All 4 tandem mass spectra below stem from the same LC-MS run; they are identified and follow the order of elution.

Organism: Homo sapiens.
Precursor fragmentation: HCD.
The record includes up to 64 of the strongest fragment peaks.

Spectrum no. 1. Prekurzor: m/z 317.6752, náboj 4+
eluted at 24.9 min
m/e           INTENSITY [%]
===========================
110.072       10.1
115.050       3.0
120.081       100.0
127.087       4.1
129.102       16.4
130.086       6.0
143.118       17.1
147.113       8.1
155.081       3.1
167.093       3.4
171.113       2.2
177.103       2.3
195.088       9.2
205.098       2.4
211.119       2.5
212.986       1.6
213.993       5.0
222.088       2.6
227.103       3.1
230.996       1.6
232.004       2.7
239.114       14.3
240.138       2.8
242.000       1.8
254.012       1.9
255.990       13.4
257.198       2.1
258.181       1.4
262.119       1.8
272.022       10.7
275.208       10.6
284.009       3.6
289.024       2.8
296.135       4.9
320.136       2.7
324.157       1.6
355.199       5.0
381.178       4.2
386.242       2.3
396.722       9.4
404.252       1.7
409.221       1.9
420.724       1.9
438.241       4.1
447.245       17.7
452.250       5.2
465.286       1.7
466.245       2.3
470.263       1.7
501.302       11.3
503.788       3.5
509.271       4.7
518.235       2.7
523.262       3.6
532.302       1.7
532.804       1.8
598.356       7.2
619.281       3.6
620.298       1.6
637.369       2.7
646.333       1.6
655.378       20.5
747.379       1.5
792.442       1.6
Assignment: FGGITHGPPEKK
Est. probability: 99%
Intensity explained: 81% | Source protein: Very long-chain specific acyl-CoA dehydrogenase, mitochondrial (ACADVL, P49748)
Annotated peaks: y1 at 147.113, y2 at 275.208, y3 at 404.252, y4 at 501.302, y5 at 598.356, y6 at 655.378, y7 at 792.442, y7++ at 396.722, y8++ at 447.245, y9++ at 503.788, y10++ at 532.302, y10+++ at 355.199, b2 at 205.098, b3 at 262.119, y1-H2O at 129.102, y1-NH3 at 130.086, y2-H2O at 257.198, y2-NH3 at 258.181, y3-H2O at 386.242, y6-H2O at 637.369, y8-H2O++ at 438.241, a2 at 177.103, int GG at 115.050, int GP-CO at 127.087, int GI-CO at 143.118, int GP at 155.081, int HG-CO at 167.093, int GI at 171.113, int HG at 195.088, int TH-CO at 211.119, int PE at 227.103, int TH at 239.114, int THG at 296.135, int PPE at 324.157, int GPPE at 381.178, int GITH at 409.221, int PPEK at 452.250, immonium H at 110.072, immonium F at 120.081, y10++ 13C at 532.804

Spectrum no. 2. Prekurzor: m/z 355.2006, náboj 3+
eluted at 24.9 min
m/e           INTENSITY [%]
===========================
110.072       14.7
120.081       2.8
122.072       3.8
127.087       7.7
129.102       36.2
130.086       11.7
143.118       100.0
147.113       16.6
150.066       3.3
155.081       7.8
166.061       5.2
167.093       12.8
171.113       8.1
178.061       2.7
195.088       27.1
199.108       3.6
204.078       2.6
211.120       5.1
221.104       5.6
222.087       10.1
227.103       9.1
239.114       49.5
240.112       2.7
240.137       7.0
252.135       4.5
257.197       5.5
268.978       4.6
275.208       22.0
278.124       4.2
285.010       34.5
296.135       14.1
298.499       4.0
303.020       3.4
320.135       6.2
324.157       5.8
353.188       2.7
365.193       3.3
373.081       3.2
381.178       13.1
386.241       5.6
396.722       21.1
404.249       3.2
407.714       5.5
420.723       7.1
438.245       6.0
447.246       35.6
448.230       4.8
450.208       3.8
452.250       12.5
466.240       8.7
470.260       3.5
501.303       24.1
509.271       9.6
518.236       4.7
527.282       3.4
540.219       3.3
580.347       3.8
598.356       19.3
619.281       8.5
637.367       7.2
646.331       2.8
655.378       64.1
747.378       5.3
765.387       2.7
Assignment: GITHGPPEKK
Est. probability: 99%
Intensity explained: 79% | Source protein: Very long-chain specific acyl-CoA dehydrogenase, mitochondrial (ACADVL, P49748)
Annotated peaks: y1 at 147.113, y2 at 275.208, y3 at 404.249, y4 at 501.303, y5 at 598.356, y6 at 655.378, y7++ at 396.722, y8++ at 447.246, y8+++ at 298.499, b2 at 171.113, b5 at 466.240, y1-H2O at 129.102, y1-NH3 at 130.086, y2-H2O at 257.197, y3-H2O at 386.241, y5-H2O at 580.347, y6-H2O at 637.367, y8-H2O++ at 438.245, b5-H2O at 448.230, a2 at 143.118, int GP-CO at 127.087, int GP at 155.081, int HG-CO at 167.093, int HG at 195.088, int PE-CO at 199.108, int TH-CO at 211.120, int TH-H2O at 221.104, int PE at 227.103, int TH at 239.114, int GPP at 252.135, int THG-H2O at 278.124, int THG at 296.135, int PPE at 324.157, int GPPE at 381.178, int PPEK at 452.250, immonium H at 110.072

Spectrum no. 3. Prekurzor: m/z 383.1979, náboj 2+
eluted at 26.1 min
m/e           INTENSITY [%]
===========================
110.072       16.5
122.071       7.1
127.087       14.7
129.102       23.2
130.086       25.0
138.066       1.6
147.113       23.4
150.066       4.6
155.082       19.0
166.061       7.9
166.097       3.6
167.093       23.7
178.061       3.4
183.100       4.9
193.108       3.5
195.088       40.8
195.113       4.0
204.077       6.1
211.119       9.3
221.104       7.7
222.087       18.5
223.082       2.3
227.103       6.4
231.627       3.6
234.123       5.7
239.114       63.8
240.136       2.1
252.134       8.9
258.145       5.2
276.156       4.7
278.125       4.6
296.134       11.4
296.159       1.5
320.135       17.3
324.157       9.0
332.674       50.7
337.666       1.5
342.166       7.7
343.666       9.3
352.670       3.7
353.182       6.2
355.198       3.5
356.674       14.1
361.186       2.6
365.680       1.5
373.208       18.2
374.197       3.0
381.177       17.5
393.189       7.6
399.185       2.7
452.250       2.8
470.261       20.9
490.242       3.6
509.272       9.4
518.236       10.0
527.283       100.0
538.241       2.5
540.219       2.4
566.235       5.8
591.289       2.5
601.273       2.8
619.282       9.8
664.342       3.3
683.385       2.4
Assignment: THGPPEK
Est. probability: 99%
Intensity explained: 78% | Source protein: Very long-chain specific acyl-CoA dehydrogenase, mitochondrial (ACADVL, P49748)
Annotated peaks: y1 at 147.113, y2 at 276.156, y3 at 373.208, y4 at 470.261, y5 at 527.283, y6 at 664.342, y6++ at 332.674, b2 at 239.114, b3 at 296.134, b4 at 393.189, b5 at 490.242, b6 at 619.282, y1-H2O at 129.102, y1-NH3 at 130.086, y2-H2O at 258.145, y3-H2O at 355.198, y4-H2O at 452.250, y5-H2O at 509.272, y6-NH3++ at 324.157, b2-H2O at 221.104, b3-H2O at 278.125, b6-H2O at 601.273, a2 at 211.119, a6 at 591.289, precursor-H2O++ at 374.197, int GP-CO at 127.087, int GP at 155.082, int HG-CO at 167.093, int HG at 195.088, int PP at 195.113, int PE at 227.103, int GPP at 252.134, int GPPE at 381.177, immonium H at 110.072

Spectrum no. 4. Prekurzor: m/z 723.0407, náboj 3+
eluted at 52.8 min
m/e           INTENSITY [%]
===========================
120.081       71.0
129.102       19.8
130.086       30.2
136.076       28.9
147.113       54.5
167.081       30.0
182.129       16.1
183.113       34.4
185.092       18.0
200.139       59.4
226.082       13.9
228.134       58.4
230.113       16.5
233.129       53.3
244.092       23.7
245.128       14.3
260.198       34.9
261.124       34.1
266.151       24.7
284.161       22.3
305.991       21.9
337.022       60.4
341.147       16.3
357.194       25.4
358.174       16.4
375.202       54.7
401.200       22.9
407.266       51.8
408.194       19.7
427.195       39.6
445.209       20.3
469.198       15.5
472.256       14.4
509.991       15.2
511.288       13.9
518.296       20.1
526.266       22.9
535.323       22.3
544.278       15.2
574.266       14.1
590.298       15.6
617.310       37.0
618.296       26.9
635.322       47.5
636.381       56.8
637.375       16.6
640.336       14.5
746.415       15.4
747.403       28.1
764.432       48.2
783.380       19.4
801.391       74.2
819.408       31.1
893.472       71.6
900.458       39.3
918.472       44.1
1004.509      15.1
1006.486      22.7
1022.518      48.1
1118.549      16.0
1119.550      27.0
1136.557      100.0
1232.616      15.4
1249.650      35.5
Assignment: QVFPYPSVLNEEQTQFLK
Est. probability: 99%
Intensity explained: 78% | Source protein: Very long-chain specific acyl-CoA dehydrogenase, mitochondrial (ACADVL, P49748)
Annotated peaks: y1 at 147.113, y2 at 260.198, y3 at 407.266, y4 at 535.323, y6 at 764.432, y7 at 893.472, y8 at 1022.518, y9 at 1136.557, y10 at 1249.650, b2 at 228.134, b3 at 375.202, b4 at 472.256, b5 at 635.322, b7 at 819.408, b8 at 918.472, y1-H2O at 129.102, y1-NH3 at 130.086, y4-NH3 at 518.296, y6-H2O at 746.415, y6-NH3 at 747.403, y8-H2O at 1004.509, y9-H2O at 1118.549, y10-NH3 at 1232.616, b3-H2O at 357.194, b3-NH3 at 358.174, b5-H2O at 617.310, b5-NH3 at 618.296, b7-H2O at 801.391, b8-H2O at 900.458, a2 at 200.139, int PS-H2O at 167.081, int PS at 185.092, int NE-H2O at 226.082, int QT at 230.113, int PY-CO at 233.129, int NE at 244.092, int FP at 245.128, int PY at 261.124, int PSV-H2O at 266.151, int PSV at 284.161, int FPY at 408.194, int PYPS at 445.209, int PSVLN at 511.288, int PYPSV at 544.278, immonium F at 120.081, immonium Y at 136.076